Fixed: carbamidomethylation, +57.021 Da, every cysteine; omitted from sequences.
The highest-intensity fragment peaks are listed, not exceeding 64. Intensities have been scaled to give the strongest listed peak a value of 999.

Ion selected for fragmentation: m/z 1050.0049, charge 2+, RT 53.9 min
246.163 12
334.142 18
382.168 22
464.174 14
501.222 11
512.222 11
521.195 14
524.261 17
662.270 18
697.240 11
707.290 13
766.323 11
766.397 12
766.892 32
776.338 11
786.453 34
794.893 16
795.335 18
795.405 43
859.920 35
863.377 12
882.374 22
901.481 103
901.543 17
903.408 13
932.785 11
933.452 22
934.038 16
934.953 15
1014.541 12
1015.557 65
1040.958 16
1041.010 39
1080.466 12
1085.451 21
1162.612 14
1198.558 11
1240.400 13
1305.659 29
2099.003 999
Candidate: SFFEGPESGFIN[+0.9840]GALDAIAR, 0.60
Neutral mass: 2097.995 Da
Annotated peaks:
2099.003	precursor
901.481	y9
1041.010	precursor-18(2+)
786.453	y8
1305.659	y13
1085.451	b10
794.893	y16(2+)
766.397	y15(2+)
1014.541	y10
776.338	b7-18
1198.558	b11

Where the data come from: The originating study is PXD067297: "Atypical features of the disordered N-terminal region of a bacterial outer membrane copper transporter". Source organism: Caulobacter vibrioides NA1000. Conditions of this sample: strain: NA1000; medium: PYE. Enzyme: trypsin. Recorded on timsTOF Pro.